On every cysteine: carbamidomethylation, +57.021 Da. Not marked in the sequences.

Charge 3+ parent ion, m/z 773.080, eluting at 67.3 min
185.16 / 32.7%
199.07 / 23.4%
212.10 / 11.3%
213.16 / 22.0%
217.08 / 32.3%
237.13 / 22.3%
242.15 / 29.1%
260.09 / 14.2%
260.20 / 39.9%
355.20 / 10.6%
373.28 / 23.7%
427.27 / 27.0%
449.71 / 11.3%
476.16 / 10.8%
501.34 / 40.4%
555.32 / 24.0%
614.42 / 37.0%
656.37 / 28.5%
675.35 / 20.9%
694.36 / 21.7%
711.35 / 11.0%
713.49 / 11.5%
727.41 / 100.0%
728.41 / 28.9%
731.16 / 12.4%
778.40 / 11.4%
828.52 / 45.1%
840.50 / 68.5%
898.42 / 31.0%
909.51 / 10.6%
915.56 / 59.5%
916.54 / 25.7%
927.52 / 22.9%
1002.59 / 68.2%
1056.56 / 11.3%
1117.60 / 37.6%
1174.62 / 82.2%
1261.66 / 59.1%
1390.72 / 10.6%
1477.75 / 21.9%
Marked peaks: int(VL-CO) = 185.16; int(SE-H2O) = 199.07; int(VL) = 213.16; int(SE) = 217.08; int(LQ) = 242.15; y2 = 260.20; b6-H2O(2+) = 355.20; y3 = 373.28; b3 = 427.27; y4 = 501.34; b4 = 555.32; y5 = 614.42; b5 = 656.37; y6 = 713.49; b6 = 727.41; y7 = 828.52; b7 = 840.50; b8-H2O = 909.51; y8 = 915.56; b8 = 927.52; y9 = 1002.59; b9 = 1056.56; y10 = 1117.60; y11 = 1174.62; y12 = 1261.66; y13 = 1390.72; y14 = 1477.75
Peptide: K(+114.04)ALQTALSESGDSSDVLQILK - 0.99
Modified residues: a diglycine remnant of ubiquitin on K1
Elemental formula: C98H169N27O37
Backbone bonds with an ion: 17 of 20
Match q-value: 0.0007
Order not shown by the fragments: K1-L3, L20-K21

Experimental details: Origin (species): Mus musculus. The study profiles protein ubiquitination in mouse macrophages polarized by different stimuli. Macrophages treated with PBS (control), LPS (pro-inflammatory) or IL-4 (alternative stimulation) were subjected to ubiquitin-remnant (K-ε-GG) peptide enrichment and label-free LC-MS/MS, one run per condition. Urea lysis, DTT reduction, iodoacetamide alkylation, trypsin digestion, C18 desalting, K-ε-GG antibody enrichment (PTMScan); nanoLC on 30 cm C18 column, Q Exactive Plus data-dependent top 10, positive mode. Experimental condition: material: macrophages; treatment: vehicle (PBS); extract: K-ε-GG ubiquitin remnant peptide enrichment. The proteins underwent trypsin digestion. Fragmentation was carried out by HCD.